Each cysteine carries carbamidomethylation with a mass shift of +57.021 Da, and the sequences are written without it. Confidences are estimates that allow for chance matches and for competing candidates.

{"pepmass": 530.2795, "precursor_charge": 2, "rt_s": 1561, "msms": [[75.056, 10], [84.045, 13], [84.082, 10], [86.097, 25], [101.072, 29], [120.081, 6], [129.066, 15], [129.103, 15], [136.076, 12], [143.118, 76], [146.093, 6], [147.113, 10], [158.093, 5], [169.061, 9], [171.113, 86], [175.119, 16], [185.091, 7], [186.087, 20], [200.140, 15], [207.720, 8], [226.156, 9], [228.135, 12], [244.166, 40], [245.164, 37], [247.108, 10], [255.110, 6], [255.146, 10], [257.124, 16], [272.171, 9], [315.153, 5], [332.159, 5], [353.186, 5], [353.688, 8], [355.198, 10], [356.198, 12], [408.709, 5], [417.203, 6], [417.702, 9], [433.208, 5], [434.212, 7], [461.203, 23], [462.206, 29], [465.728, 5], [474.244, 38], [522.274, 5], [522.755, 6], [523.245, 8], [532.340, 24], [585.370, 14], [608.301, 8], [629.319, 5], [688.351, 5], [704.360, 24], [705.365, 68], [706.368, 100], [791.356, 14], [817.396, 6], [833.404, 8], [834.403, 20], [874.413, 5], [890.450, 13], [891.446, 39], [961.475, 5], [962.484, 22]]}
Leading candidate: VAGQPSFEPK, probability 99%
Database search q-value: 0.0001; Protein match: Trigger factor (tig, A0AAE8T1F5); Residues: 86-95; Order not shown by the fragments: V1-A2, P5-E8
Peak labels:
147.113 y1
244.166 y2
704.360 y6
171.113 b2
228.135 b3
356.198 b4
129.103 y1-H2O
226.156 y2-H2O
355.198 y3-H2O
522.274 b6-H2O
523.245 b6-NH3
143.118 a2
200.140 a3
257.124 AGQ internal
332.159 PSF internal
461.203 PSFE internal
84.045 imm(E-H2O)
84.082 imm(K-NH3)
101.072 imm(Q)
120.081 imm(F)

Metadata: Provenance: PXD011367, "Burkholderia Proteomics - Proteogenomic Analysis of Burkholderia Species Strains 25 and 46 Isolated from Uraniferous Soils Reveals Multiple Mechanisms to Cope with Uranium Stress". The sample originates from Burkholderia sp. H5.7(2011). Cell pellets lysed in SDS buffer with freeze-thaw and bead beating; SDS-PAGE lanes cut into four sections, in-gel trypsin digestion; nanoLC C18 60 min gradient, Q Exactive HF data-dependent MS/MS; three technical replicates. Recorded for this sample: strain: SRS-46; genome: SAMN08567954; material: cells; treatment: untreated (no uranium); dose: 0 µM uranium; time: 1 day; medium: 4 M medium with 0.04% yeast extract. The enzyme used for digestion was trypsin.